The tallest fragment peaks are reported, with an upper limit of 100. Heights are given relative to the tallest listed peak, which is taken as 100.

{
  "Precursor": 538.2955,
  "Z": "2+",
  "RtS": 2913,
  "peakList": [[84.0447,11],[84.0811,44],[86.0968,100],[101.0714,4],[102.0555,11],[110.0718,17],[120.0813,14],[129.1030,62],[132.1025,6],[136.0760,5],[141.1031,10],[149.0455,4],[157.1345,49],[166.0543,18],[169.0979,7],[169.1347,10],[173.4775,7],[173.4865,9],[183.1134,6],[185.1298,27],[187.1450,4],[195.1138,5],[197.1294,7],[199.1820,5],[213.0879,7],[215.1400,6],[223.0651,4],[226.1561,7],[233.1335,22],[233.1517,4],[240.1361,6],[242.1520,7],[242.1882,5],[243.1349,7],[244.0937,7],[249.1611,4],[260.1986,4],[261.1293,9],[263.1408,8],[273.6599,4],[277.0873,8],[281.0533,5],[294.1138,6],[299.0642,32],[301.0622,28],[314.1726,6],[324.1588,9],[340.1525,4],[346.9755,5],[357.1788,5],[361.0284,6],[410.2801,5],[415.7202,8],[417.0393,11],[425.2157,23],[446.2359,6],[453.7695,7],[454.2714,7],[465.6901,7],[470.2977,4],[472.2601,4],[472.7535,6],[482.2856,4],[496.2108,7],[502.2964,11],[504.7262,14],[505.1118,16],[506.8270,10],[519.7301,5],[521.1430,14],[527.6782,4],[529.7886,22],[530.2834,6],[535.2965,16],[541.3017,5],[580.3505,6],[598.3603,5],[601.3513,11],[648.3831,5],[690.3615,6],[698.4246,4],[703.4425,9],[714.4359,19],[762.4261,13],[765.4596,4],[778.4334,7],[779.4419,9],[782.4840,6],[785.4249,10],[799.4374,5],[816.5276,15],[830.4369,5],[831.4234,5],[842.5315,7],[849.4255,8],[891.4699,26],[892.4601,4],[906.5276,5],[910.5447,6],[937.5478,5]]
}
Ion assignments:
immonium L/I: 86.10
a2: 157.13
immonium K-NH3: 84.08
b2: 185.13
y7: 891.47
precursor-NH3²⁺: 529.79
y1: 166.05
y4: 535.30
y6: 762.43
immonium E-H2O: 84.04
immonium E: 102.06
y2-NH3: 277.09
y2: 294.11
b8: 910.54
b3: 314.17
y7²⁺: 446.24
b7: 782.48
y5: 648.38
b5: 541.30
int LEN: 357.18
y6-CH4SO: 698.42
b7-NH3: 765.46
immonium Q: 101.07
Best candidate: ALENLKIQM[Oxidation]
Estimated confidence: almost certain, 99%
PTMs: oxidation on M9
Elemental formula: C46H82N12O15S
Calculated monoisotopic mass: 1074.5743 Da
Bond coverage: 6 of 8
Protein: Nesprin-1 (SYNE1, Q8NF91)
Location: 3167-3175
Protein's organism: Homo sapiens
Precursor neutral mass: 1074.576 Da

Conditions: The origin of the sample is Homo sapiens. Conditions of this sample: run type: fraction series; strain: SK-N-MC expressing HLA-A*02:01; material: cells; health: Ewing sarcoma; treatment: interferon gamma; dose: 100 IU/mL; time: 24 h; extract: HLA class I peptides (bb7.2 immunoprecipitation); fraction: 2. Take into account that no protease digestion was applied to these peptides. Instrument: Orbitrap Fusion, HCD.